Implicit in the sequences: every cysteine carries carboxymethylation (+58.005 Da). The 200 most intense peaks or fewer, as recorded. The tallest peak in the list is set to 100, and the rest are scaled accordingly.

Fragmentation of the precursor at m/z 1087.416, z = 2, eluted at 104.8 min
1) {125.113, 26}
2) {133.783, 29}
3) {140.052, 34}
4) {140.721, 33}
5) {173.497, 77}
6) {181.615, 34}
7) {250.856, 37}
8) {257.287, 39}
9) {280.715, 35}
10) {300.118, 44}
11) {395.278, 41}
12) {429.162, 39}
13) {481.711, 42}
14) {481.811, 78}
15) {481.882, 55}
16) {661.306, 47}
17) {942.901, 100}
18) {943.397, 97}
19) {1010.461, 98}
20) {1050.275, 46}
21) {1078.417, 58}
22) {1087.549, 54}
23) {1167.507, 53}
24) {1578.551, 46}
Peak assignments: y5 661.306 | y8 1010.461 | p-H2O++ 1078.417
Best match: ECPSDECGAGVFMASHFDR
Confidence in the match: about even
Neutral mass: 2172.817 Da

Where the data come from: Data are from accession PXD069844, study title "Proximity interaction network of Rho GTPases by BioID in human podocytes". The sample comes from Homo sapiens. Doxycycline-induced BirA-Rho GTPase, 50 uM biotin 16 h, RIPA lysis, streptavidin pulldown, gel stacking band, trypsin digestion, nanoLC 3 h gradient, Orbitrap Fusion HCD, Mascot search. The digesting enzyme was trypsin. Source instrument: Orbitrap Fusion.